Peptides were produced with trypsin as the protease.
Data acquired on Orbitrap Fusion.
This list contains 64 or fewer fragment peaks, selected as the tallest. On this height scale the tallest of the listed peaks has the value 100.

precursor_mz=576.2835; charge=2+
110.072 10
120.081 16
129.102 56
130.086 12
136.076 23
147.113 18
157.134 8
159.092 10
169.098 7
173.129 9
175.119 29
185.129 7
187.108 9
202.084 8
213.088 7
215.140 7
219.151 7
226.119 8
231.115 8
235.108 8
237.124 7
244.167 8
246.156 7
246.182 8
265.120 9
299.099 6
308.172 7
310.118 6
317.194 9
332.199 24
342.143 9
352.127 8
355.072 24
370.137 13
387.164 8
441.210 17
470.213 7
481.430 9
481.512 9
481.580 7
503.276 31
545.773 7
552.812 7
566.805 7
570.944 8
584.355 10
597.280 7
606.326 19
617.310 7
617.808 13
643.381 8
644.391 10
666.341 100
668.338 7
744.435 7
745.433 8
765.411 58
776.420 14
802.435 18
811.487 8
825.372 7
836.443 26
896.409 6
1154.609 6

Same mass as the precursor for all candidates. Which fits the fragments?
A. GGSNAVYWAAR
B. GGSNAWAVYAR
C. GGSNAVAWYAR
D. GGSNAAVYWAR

Option: A; peptide: GGSNAVYWAAR. How many b and y ions match? 9 for A, 6 for B, 7 for C and 6 for D.

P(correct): 99%
Explained peaks: 136.076 Y immonium; 159.092 W immonium; 175.119 y1; 202.084 b3; 246.156 y2; 299.099 b4-17; 317.194 y3; 370.137 b5-17; 387.164 b5; 503.276 y4; 666.341 y5; 765.411 y6; 836.443 y7